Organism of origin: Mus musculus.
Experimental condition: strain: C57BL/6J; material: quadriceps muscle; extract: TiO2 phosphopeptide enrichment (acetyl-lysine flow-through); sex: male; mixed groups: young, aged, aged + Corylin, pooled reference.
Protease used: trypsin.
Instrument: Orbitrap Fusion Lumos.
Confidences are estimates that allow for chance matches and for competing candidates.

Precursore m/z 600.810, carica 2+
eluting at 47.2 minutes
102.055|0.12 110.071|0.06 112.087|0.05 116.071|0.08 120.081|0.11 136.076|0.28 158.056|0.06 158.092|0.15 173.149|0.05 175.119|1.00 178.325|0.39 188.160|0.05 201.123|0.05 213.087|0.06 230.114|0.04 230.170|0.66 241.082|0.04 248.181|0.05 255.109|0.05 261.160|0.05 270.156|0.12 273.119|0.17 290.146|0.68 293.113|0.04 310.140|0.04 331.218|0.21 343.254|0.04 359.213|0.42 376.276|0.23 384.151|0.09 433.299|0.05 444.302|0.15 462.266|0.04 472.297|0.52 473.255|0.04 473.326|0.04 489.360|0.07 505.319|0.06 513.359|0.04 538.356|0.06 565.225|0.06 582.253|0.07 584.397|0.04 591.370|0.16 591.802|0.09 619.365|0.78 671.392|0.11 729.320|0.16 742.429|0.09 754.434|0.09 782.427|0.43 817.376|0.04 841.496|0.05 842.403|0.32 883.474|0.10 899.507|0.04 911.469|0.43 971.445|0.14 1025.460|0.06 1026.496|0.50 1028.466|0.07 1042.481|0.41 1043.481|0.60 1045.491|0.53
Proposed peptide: [TMT6plex]-ELFYEDR
Posterior probability: 99%
Modifications: a TMT 6/10/11-plex tag on the N-terminus; Monoisotopic mass: 1199.6025 Da; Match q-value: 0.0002; Protein match: Four and a half LIM domains protein 3 (Fhl3, Q9R059); Protein's organism: Mus musculus; Measured neutral mass: 1199.605 Da; Residues whose order the peaks leave open: none
Assigned peaks:
175.119 y1+
619.365 b3+
290.146 y2+
230.170 whole tag
472.297 b2+
1026.496 b6+
782.427 b4+
911.469 b5+
359.213 b1+
842.403 y6+
136.076 immonium Y
331.218 a1+
273.119 y2-NH3+
729.320 y5+
591.370 a3+
444.302 a2+
158.092 y1-NH3+
102.055 immonium E
120.081 immonium F
883.474 a5+
591.802 p-H2O++
754.434 a4+
582.253 y4+
565.225 y4-NH3+
112.087 immonium R-NH3
261.160 internal LF
293.113 internal YE